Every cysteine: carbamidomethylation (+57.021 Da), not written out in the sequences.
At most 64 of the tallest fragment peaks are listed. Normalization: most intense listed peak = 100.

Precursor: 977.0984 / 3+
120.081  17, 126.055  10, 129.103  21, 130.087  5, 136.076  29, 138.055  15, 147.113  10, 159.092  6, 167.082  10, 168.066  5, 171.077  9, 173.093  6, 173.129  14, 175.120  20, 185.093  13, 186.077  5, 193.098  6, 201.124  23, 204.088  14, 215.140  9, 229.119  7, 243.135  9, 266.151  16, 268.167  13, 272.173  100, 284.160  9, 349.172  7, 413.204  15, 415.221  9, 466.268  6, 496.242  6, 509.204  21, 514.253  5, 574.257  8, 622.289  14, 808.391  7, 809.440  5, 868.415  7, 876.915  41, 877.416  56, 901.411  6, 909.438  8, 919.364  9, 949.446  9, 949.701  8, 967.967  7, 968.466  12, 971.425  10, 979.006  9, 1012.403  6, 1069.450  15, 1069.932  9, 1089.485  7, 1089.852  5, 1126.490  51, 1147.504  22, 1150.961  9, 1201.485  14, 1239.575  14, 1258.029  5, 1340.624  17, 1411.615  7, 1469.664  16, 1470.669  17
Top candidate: ATLELTYNWGTESDDSSYHNGNSDPR
Conf.: 0.90
PTMs: none
Calculated mass: 2928.2434 Da
Precursor mass error: +10.2 ppm
Intensity explained: 26%
Cleavages seen: 8 of 25
Protein: Lactoylglutathione lyase (101743580, A0A8R2ANI6)
Position in protein: 91-116
Measured neutral mass: 2928.273 Da
Fragment annotation: 175.120 (y1), 272.173 (y2), 919.364 (y17 2+), 1012.403 (y18 2+), 1150.961 (y20 2+), 1201.485 (y21 2+), 1258.029 (y22 2+), 173.093 (b2), 415.221 (b4), 268.167 (b3-H2O), 971.425 (p-NH3 3+), 136.076 (imm(Y)), 159.092 (imm(W))
Likely co-fragmented peptide: SLPSVETLGCTSVICSDK (2+, m/z 976.97): 147.113 (y1), 201.124 (b2), 349.172 (y3), 509.204 (y4), 622.289 (y5), 808.391 (y7), 909.438 (y8), 1126.490 (y10), 1239.575 (y11), 1340.624 (y12), 1469.664 (y13)

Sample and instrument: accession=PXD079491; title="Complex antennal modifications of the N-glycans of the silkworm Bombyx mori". Species of origin: Bombyx mori. Sample conditions: extract: HILIC glycopeptide enrichment, trypsin in-solution digest. Cleaved with trypsin. The peptide ions were fragmented by HCD; the mass spectrometer was Q Exactive HF.